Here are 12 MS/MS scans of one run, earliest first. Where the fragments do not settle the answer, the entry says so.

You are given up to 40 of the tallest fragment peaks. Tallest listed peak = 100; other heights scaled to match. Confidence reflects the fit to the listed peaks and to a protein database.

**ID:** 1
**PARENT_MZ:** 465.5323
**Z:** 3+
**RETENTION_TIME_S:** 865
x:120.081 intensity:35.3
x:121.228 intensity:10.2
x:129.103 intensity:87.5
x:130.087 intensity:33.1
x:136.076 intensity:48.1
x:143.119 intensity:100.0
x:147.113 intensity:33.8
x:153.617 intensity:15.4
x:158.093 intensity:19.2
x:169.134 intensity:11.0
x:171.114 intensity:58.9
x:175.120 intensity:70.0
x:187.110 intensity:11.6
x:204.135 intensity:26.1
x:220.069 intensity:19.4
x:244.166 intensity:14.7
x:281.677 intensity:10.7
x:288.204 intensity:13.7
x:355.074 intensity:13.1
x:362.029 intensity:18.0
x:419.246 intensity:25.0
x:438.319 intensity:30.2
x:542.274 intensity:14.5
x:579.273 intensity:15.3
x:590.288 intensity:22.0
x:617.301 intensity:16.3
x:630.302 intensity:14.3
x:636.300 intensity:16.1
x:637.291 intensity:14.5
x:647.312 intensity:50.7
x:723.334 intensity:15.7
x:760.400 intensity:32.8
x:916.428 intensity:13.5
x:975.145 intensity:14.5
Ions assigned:
175.120	y1
288.204	y2
419.246	y3
579.273	y4
636.300	y5
723.334	y6
171.114	b2
158.093	y1-NH3
143.119	a2
Proposed peptide: VAHGC[Carbamidomethyl]M[Oxidation]SGC[Carbamidomethyl]MIR
Chance of being right: 95%
Formula: C53H91N19O17S4
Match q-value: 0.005

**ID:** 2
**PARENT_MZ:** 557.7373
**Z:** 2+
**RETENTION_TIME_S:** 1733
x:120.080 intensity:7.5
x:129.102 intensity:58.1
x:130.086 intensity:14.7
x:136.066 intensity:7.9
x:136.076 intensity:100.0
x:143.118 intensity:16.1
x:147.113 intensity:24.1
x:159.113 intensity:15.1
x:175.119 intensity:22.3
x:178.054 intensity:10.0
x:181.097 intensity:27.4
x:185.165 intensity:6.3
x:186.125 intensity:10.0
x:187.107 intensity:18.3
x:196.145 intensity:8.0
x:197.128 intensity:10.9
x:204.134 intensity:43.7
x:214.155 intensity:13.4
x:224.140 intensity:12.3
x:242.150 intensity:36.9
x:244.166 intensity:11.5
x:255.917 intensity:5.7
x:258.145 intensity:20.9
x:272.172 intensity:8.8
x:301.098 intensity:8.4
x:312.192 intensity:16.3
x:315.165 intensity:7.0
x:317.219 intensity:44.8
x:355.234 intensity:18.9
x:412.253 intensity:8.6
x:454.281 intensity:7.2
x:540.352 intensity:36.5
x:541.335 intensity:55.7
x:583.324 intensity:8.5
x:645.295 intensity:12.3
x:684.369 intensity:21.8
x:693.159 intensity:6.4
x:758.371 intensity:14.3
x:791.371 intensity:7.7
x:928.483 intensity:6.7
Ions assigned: none
Proposed peptide: unidentified

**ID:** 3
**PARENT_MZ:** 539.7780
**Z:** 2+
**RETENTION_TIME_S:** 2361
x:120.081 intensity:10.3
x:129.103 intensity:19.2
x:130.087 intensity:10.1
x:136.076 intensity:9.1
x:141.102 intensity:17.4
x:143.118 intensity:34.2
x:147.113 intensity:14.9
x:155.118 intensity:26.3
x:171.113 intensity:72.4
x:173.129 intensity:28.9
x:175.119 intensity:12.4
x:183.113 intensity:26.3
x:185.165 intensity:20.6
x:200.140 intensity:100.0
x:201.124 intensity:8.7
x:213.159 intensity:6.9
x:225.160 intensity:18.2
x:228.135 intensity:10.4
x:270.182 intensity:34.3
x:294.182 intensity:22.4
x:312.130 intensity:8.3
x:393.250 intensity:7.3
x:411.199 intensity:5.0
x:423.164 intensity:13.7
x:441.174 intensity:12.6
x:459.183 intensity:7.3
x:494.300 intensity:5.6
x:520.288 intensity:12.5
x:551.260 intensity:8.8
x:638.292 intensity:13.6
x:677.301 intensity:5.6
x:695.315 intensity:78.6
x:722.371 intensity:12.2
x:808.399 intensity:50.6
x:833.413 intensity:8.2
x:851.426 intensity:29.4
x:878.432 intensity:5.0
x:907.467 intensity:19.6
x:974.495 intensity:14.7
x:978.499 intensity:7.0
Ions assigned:
147.113	y1
294.182	y2
393.250	y3
494.300	y4
851.426	y7
228.135	b2
129.103	y1-H2O
130.087	y1-NH3
833.413	y7-H2O
200.140	a2
459.183	int(ENNT)
120.081	imm. F
Proposed peptide: NIENNTVFK
Chance of being right: 95%
Formula: C47H75N13O16
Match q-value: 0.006

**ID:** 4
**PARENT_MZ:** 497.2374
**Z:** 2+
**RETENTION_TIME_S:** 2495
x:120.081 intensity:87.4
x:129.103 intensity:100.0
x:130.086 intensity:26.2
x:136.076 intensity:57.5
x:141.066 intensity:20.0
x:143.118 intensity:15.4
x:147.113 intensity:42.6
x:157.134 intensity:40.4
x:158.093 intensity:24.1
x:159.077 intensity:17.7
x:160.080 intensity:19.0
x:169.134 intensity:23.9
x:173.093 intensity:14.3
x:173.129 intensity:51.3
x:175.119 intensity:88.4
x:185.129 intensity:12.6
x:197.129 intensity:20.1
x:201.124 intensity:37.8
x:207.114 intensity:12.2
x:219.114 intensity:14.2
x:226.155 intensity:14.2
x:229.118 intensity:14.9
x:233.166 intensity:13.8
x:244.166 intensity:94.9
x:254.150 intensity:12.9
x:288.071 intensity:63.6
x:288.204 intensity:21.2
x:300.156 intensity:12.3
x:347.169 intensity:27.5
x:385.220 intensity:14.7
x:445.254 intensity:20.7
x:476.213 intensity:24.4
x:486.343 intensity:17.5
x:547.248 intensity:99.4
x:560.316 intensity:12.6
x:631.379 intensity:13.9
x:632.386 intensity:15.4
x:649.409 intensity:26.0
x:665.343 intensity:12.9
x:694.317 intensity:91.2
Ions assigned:
175.119	y1
347.169	y3
476.213	y4
547.248	y5
694.317	y6
300.156	b3
158.093	y1-NH3
159.077	a2
120.081	imm. F
Proposed peptide: ADIFAEGDR
Chance of being right: 80%

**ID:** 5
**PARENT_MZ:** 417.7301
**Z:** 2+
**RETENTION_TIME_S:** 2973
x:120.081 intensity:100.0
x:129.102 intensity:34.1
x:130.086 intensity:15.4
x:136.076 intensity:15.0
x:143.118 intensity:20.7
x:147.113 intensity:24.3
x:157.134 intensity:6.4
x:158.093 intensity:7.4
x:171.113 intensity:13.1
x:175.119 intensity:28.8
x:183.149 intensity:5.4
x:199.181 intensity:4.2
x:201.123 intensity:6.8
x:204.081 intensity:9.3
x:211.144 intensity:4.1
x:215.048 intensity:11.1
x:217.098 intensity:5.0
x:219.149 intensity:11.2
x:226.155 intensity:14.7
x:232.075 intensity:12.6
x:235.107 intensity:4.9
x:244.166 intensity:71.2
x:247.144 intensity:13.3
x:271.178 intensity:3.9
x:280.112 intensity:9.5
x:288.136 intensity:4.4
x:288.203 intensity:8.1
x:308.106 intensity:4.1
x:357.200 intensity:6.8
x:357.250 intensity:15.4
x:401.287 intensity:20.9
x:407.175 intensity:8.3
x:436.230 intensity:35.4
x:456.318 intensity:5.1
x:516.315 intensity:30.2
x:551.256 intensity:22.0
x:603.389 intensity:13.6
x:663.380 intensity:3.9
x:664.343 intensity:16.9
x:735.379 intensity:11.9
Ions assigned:
147.113	y1
244.166	y2
357.250	y3
456.318	y4
603.389	y5
232.075	b2
129.102	y1-H2O
130.086	y1-NH3
226.155	y2-H2O
204.081	a2
183.149	int(LP-CO)
211.144	int(LP)
219.149	int(FV-CO)
247.144	int(FV)
280.112	int(C[Carbamidomethyl]F-CO)
308.106	int(C[Carbamidomethyl]F)
407.175	int(C[Carbamidomethyl]FV)
120.081	imm. F
Proposed peptide: AC[Carbamidomethyl]FVLPK
Chance of being right: 95%
Formula: C39H63N9O9S
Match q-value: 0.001

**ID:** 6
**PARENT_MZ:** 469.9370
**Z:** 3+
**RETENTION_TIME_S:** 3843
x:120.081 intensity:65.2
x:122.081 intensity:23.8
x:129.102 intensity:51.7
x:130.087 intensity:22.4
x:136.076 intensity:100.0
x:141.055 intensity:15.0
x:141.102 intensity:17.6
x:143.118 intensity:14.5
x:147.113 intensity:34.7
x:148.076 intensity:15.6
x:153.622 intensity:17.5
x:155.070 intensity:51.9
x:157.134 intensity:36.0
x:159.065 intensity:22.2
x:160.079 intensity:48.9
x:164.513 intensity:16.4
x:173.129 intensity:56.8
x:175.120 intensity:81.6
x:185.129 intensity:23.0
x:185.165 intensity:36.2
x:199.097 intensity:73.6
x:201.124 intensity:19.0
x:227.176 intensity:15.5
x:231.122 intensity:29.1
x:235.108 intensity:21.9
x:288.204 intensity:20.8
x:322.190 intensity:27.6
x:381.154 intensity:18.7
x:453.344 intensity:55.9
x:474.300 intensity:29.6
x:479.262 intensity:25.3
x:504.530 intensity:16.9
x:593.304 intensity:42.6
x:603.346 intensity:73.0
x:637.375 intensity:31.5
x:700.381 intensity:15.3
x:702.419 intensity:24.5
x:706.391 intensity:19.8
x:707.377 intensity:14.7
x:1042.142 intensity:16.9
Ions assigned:
175.120	y1
288.204	y2
474.300	y4
603.346	y5
702.419	y6
479.262	b4
593.304	b5
706.391	b6
185.165	a2
381.154	int(EHN)
Proposed peptide: VIEHNIVESVIR
Chance of being right: 98%
Formula: C62H106N18O19
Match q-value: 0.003

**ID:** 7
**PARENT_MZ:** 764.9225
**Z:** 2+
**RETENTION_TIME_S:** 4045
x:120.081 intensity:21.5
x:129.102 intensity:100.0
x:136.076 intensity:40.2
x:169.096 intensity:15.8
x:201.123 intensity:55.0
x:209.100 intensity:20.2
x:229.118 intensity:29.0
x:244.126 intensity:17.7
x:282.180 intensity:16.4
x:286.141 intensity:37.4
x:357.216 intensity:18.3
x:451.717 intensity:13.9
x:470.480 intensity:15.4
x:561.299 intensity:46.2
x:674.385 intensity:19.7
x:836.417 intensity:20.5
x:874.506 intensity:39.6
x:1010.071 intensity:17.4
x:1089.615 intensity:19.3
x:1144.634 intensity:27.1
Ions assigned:
561.299	y5
674.385	y6
874.506	y8
1144.634	y11
229.118	b2
286.141	b3
129.102	y1-H2O
201.123	a2
Proposed peptide: VEGVGNVSLLGTQQK
Chance of being right: 90%
Formula: C65H113N19O23
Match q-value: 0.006

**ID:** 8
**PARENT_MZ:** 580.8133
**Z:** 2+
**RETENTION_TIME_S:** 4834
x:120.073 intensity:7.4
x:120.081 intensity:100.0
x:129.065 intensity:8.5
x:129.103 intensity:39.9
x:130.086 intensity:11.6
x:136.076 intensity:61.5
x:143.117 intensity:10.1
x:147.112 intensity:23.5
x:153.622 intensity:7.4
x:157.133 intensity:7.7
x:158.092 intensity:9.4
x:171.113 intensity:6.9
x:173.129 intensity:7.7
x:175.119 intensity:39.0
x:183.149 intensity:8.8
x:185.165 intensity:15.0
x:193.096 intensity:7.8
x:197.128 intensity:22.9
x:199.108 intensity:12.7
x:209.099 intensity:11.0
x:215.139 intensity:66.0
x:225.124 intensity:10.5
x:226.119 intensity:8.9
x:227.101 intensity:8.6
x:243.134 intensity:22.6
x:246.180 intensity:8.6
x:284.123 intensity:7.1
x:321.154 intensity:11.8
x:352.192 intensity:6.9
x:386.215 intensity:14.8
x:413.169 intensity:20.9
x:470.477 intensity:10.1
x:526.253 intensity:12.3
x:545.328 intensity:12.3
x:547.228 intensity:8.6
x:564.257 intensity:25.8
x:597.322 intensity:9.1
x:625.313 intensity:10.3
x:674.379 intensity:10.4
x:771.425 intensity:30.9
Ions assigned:
147.112	y1
246.180	y2
545.328	y5
674.379	y6
771.425	y7
386.215	y7++
243.134	b2
129.103	y1-H2O
130.086	y1-NH3
225.124	b2-H2O
215.139	a2
199.108	int(PE-CO)
227.101	int(PE)
284.123	int(PEG)
413.169	int(PEGE)
526.253	int(PEGEL)
120.081	imm. F
Proposed peptide: ELFPEGELVK
Chance of being right: 95%
Formula: C54H85N11O17
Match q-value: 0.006

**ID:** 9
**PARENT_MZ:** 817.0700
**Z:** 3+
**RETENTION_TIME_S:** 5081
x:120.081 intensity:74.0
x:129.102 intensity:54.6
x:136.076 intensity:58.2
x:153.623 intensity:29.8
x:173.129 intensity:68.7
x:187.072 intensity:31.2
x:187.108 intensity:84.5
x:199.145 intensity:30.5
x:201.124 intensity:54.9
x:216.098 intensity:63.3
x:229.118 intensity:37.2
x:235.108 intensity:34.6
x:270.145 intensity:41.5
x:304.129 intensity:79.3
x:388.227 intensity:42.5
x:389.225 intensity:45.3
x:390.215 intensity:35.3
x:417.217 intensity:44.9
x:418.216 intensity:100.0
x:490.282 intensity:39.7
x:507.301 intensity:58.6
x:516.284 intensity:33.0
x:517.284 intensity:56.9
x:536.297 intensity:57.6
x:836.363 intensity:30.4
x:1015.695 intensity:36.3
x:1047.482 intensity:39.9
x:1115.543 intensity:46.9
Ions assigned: none
Proposed peptide: no confident match

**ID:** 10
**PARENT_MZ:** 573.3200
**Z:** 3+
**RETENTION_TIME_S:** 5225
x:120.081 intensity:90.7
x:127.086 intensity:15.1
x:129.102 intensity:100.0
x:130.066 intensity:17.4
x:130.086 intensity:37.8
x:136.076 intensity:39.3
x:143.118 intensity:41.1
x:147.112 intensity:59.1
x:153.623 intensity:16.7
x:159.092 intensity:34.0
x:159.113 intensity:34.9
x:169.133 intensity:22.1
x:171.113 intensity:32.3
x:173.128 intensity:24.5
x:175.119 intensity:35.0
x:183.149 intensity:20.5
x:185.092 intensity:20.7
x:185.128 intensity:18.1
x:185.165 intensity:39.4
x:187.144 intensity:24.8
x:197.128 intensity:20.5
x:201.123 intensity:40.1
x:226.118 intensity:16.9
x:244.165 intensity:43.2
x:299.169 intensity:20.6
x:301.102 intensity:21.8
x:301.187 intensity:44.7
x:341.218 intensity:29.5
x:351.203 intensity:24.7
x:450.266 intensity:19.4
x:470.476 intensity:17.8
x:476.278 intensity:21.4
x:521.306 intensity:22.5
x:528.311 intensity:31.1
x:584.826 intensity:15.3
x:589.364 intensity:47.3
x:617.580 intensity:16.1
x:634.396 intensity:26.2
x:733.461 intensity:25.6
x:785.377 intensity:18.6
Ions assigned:
147.112	y1
351.203	y3
450.266	y4
521.306	y5
634.396	y6
733.461	y7
785.377	b7
129.102	y1-H2O
130.086	y1-NH3
341.218	int(IAVG)
120.081	imm. F
Proposed peptide: KQNIDADTVVIAVGFK
Chance of being right: 90%
Formula: C77H128N20O24
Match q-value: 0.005

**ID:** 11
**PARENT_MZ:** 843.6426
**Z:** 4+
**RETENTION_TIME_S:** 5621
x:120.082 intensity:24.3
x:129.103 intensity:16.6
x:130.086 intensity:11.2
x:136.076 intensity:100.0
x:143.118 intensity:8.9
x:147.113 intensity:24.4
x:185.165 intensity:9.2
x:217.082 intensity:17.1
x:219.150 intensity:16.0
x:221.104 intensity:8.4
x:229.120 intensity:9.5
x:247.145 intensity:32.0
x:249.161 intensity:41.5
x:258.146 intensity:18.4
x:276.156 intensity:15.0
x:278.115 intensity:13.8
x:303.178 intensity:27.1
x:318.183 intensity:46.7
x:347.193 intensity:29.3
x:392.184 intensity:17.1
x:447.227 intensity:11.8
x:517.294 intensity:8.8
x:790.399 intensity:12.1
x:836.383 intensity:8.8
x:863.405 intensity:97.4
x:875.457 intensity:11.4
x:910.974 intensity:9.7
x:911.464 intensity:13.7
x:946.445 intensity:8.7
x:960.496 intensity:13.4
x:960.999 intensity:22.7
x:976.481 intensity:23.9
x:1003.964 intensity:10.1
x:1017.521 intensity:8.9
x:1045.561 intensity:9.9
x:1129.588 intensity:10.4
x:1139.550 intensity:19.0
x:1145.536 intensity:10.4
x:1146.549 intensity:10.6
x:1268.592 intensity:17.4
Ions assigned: none
Proposed peptide: not identified

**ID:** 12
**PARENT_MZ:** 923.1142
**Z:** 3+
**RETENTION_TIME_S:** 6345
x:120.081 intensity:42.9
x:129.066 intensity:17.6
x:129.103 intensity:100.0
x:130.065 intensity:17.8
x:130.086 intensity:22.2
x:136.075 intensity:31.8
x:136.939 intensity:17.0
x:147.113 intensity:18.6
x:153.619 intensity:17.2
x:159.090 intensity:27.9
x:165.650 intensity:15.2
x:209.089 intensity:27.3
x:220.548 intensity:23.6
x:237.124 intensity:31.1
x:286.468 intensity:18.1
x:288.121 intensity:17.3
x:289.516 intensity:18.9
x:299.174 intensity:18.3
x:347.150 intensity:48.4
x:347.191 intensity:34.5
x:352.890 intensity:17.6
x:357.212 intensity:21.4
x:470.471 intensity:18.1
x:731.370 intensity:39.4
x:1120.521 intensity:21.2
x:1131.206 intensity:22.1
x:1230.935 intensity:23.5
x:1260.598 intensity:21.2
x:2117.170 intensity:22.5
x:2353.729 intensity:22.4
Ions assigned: none
Proposed peptide: unassigned

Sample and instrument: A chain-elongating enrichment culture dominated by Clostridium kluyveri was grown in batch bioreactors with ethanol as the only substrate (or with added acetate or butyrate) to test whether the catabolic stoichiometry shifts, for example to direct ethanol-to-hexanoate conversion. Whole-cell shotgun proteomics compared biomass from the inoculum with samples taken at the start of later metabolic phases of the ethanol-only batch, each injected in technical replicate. Sample conditions: organism: Clostridium kluyveri-dominated enrichment culture; material: cell pellet; medium: mineral medium. For digestion, trypsin was used. Fragment spectra were generated by HCD and measured on Q Exactive.